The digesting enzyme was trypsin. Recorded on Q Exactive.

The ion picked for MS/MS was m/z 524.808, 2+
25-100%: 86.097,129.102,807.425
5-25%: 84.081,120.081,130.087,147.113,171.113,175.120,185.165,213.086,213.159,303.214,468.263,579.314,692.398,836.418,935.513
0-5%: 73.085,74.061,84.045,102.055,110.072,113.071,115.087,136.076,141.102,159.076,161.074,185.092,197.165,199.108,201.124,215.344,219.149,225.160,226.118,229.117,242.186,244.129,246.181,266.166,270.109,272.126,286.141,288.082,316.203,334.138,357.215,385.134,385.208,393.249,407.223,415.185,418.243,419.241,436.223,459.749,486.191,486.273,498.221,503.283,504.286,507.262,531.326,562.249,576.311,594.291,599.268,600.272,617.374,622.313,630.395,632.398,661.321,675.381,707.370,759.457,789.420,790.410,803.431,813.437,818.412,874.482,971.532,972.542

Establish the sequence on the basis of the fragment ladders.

The precursor ion at m/z 524.808 carries charge 2+, so its neutral mass is 1047.601 Da.

Series: y; read from: C-terminus; start: water plus a proton (19.018):
y1 147.113: +128.095 = K
y2 246.181: +99.068 = V
y3 393.249: +147.068 = F
y? 579.314: +186.065 = a gap, perhaps W, or A + D, or E + G
y? 692.398: +113.084 = L/I
y? 807.425: +115.027 = D
y? 935.513: +128.088 = K
Gap from the last y ion to MH+: 113.10 = L/I

b fragments, read from the N-terminus, starting with one proton (1.007):
b2 242.186: +241.179 = a gap, perhaps K + L/I
b3 357.215: +115.029 = D
b? 803.431: +446.216 = a gap, left open
Subtract the last b ion from the whole peptide (MH+, less water): 227.17 = a gap, perhaps K + V

Sequence with mass gaps: LKDL[gap 186.065]FVK. Each L may be isoleucine.

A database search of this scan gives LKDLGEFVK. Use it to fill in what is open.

- GE: calculated 186.064, observed 186.065
Peptide mass: 1047.596 Da (calculated).

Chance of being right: 99%
Fragment matches: y(1) (147.113), y(2) (246.181), y(3) (393.249), y(5) (579.314), y(6) (692.398), y(7) (807.425), y(8) (935.513), y(8)^2 (468.263), b(2) (242.186), b(3) (357.215), b(7) (803.431), y(1)-H2O (129.102), y(1)-NH3 (130.087), y(4)-H2O (504.286), y(7)-H2O (789.420), y(8)-NH3^2 (459.749), b(2)-NH3 (225.160), internal DLG (286.141), internal GEF (334.138), internal DLGE (415.185), immonium E-H2O (84.045), immonium K-NH3 (84.081), immonium L/I (86.097), immonium E (102.055), immonium F (120.081)
Likely interfering peptide: TPDGDLPDGAVLDKR, 3+, precursor 523.60. Ions: y(1) (175.120), b(2) (199.108), y(2) (303.214), y(3) (418.243), y(4) (531.326), b(6) (599.268), y(5) (630.395)